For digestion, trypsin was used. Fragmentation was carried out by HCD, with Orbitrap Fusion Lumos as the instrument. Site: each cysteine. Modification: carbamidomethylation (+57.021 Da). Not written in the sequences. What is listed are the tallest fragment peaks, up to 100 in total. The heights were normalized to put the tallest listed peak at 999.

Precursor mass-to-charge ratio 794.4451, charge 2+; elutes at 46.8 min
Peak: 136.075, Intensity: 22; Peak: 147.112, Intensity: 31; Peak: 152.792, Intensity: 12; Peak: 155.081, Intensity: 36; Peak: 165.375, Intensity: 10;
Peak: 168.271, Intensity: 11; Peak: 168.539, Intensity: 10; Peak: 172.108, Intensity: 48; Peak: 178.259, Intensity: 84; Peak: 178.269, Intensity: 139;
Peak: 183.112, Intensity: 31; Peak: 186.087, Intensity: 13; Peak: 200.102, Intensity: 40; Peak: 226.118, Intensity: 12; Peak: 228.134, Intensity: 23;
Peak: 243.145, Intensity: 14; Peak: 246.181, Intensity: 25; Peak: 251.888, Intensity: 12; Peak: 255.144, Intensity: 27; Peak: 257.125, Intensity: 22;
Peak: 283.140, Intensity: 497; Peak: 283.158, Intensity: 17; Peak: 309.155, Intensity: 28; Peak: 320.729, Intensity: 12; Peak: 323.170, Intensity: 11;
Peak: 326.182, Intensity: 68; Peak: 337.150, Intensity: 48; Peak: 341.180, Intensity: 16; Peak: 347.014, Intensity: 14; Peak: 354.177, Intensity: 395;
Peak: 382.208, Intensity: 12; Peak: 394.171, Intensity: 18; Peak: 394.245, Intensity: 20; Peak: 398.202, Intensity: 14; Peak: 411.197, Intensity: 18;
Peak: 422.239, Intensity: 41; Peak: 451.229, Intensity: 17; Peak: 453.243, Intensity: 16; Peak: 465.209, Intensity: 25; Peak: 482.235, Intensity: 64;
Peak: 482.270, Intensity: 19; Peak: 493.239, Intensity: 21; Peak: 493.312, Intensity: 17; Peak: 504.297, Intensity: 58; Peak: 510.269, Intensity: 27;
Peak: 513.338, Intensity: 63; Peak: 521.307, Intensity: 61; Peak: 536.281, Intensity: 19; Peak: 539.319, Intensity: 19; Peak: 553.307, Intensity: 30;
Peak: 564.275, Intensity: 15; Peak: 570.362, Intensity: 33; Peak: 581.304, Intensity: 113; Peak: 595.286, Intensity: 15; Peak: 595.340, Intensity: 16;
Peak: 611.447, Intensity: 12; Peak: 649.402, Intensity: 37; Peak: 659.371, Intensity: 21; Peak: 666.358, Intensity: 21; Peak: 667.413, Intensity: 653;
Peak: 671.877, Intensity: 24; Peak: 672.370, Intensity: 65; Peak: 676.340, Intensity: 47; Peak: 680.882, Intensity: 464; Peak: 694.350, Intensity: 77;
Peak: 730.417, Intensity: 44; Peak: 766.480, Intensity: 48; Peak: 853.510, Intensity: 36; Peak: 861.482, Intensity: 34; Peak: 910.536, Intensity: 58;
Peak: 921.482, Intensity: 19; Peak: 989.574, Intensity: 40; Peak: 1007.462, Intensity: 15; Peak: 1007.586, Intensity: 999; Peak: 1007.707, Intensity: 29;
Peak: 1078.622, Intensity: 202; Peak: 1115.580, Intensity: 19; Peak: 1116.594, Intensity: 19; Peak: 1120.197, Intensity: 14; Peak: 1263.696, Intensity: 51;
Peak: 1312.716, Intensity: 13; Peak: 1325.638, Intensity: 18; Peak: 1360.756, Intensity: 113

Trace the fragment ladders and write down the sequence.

Precursor record: m/z 794.4451 | charge 2+ | neutral mass 1586.876 Da.

y-ion ladder, read starting at the C-terminus, from H2O plus a proton (19.018):
y1 147.112: +128.094 = K
y2 246.181: +99.069 = V
y? 513.338: +267.157 = a gap that this step does not resolve
y? 570.362: +57.024 = G
y? 667.413: +97.051 = P
y? 766.480: +99.067 = V
y? 853.510: +87.030 = S
y? 910.536: +57.026 = G
y? 1007.586: +97.050 = P
y? 1078.622: +71.036 = A
y? 1263.696: +185.074 = a gap that fits A + N, or G + Q (order open)
y? 1360.756: +97.060 = P
MH+ - last y ion: 227.13 = a gap that fits A + R, or L/I + N, or Q + V (order open)

b-ion ladder, read starting at the N-terminus, from a single proton (1.007):
b? 228.134: +227.127 = a gap that fits A + R, or L/I + N, or Q + V (order open)
b? 382.208: +154.074 = a gap that fits G + P (order open)
b? 510.269: +128.061 = Q
b? 581.304: +71.035 = A
b? 921.482: +340.178 = a gap that this step does not resolve

The complement of y 1263.696 lies 57.01 from b 382.208: G

The steps fix (227.127 Da)PGQAPGSVPG(267.157 Da)VK, where a mass stands for residues that they leave open.

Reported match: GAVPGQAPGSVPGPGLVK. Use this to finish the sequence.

GAV weighs 227.127, for the gap of 227.127.
PGL weighs 267.158, for the gap of 267.157.
The peptide's calculated mass is 1586.878 Da.

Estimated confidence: 0.99
Fragment assignments: 1007.586 -> y11 | 667.413 -> y7 | 283.140 -> int. PGQ | 680.882 -> y15^2 | 354.177 -> int. PGQA | 1078.622 -> y12 | 581.304 -> b7 | 1360.756 -> y15 | 672.370 -> y15-NH3^2 | 513.338 -> y5 | 521.307 -> int. PGPGLV | 504.297 -> y11^2 | 910.536 -> y10 | 1263.696 -> y14 | 172.108 -> int. QA-CO | 766.480 -> y8 | 730.417 -> y16^2 | 422.239 -> int. PGPGL | 200.102 -> int. QA | 989.574 -> y11-H2O | 155.081 -> int. PG | 853.510 -> y9 | 570.362 -> y6 | 147.112 -> y1 | 553.307 -> a7 | 309.155 -> int. PGPG | 510.269 -> b6 | 246.181 -> y2 | 671.877 -> y15-H2O^2 | 228.134 -> b3 | 257.125 -> int. GQA | 493.239 -> b6-NH3 | 482.270 -> a6 | 921.482 -> b11 | 451.229 -> int. PGQAP | 341.180 -> int. PGSV | 564.275 -> b7-NH3 | 186.087 -> int. GQ | 382.208 -> b5 | 226.118 -> int. APG